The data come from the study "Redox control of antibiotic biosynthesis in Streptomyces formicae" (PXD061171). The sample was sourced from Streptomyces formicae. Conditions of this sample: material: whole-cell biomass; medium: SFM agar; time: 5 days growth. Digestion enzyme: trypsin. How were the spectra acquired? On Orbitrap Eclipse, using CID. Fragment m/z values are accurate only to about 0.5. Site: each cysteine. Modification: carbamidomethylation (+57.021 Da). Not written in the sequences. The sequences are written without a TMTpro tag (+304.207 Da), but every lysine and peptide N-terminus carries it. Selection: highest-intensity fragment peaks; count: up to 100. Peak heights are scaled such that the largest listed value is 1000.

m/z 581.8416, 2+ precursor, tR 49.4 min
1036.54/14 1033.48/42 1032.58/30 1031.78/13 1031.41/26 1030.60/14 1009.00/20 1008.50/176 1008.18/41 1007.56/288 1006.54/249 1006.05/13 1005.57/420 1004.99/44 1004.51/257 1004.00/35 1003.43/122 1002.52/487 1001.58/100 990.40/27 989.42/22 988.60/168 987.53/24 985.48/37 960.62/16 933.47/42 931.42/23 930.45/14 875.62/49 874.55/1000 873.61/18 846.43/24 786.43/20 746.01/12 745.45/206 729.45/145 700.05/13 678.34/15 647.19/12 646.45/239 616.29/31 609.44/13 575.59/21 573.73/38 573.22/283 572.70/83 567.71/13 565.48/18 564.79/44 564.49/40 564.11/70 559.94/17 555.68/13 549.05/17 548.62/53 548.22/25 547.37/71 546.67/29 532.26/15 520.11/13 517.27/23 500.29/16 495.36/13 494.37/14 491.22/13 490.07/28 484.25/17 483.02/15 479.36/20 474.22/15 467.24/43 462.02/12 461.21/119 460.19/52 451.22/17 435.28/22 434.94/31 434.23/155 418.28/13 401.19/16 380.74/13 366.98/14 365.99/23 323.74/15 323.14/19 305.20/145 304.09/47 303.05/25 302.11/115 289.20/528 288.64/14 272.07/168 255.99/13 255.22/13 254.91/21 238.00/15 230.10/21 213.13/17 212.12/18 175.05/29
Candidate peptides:
1) ELVVENR (prob. 0.99)
Modified residues: only the fixed ones | Error: +0.7 ppm | Explained intensity: 40% | Cleavages seen: 6 of 6 | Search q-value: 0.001 | From protein: Serine/threonine protein kinase (KY5_4050, A0A291QBX3) | Location: 425-431 | Taxon: Streptomyces formicae | Measured neutral mass: 1161.669 Da
What each peak is:
175.05,y1
289.20,y2
517.27,y4
616.29,y5
729.45,y6
434.23,b1
547.37,b2
646.45,b3
745.45,b4
874.55,b5
988.60,b6
272.07,y2-NH3
572.70,precursor-H2O 2+
548.22,b2 iso1
875.62,b5 iso1
989.42,b6 iso1